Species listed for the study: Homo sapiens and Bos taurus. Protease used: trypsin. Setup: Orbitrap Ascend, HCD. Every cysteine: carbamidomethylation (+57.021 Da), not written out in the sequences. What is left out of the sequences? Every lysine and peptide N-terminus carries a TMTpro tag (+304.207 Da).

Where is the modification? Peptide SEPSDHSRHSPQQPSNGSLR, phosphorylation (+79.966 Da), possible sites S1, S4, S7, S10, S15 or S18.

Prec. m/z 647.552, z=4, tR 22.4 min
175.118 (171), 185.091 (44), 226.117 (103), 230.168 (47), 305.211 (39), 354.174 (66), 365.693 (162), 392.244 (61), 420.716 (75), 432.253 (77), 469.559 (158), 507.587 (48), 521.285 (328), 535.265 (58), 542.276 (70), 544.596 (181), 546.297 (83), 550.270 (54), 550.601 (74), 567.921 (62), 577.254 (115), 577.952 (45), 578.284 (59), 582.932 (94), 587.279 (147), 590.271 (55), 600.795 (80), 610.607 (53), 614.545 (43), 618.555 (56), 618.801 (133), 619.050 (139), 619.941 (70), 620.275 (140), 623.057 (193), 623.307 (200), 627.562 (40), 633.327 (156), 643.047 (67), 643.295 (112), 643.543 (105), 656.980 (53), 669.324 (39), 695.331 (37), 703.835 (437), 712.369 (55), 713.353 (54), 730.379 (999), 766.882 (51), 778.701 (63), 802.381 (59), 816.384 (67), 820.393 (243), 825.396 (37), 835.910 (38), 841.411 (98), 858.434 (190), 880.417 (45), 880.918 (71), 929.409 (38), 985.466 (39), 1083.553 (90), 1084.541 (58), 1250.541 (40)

Agreement with b8++ at 600.795, b9++ at 669.324 and y11+ at 1250.541 is found for S10 but not for S7. Judged by y7++ at 365.693, y7+ at 730.379 and y8+ at 858.434, the fit is to S10 and not to S15. There is a fit between b8++ at 600.795, b5+ at 820.393 and y11+ at 1250.541 and S10, and none between b8++ at 600.795, b5+ at 820.393 and y11+ at 1250.541 and S4. S10 is the modified position, so the peptide reads SEPSDHSRHS[+79.9663]PQQPSNGSLR.

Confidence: secure
Annotation:
- y1+, 175.118
- internal-PS, 185.091
- internal-PQ, 226.117
- intact tag, 305.211
- internal-PQQ, 354.174
- y7++, 365.693
- b1+, 392.244
- y8-H2O++, 420.716
- y4+, 432.253
- b2+, 521.285
- y10++, 542.276
- y5+, 546.297
- b12+++, 577.254
- b8++, 600.795
- b13+++, 619.941
- b13+++ isotope, 620.275
- precursor-H3PO4++++, 623.057
- precursor-H3PO4++++ isotope, 623.307
- y6+, 633.327
- precursor-H2O++++, 643.047
- precursor-NH3++++, 643.295
- precursor-NH3++++ isotope, 643.543
- b9++, 669.324
- b10-H3PO4++, 703.835
- y7-H2O+, 712.369
- y7-NH3+, 713.353
- y7+, 730.379
- y14-H3PO4++, 766.882
- b5-H2O+, 802.381
- b12-H3PO4++, 816.384
- b5+, 820.393
- y8-NH3+, 841.411
- y8+, 858.434
- b13-H3PO4++, 880.417
- b13-H3PO4++ isotope, 880.918
- b13++, 929.409
- y10+, 1083.553
- y11+, 1250.541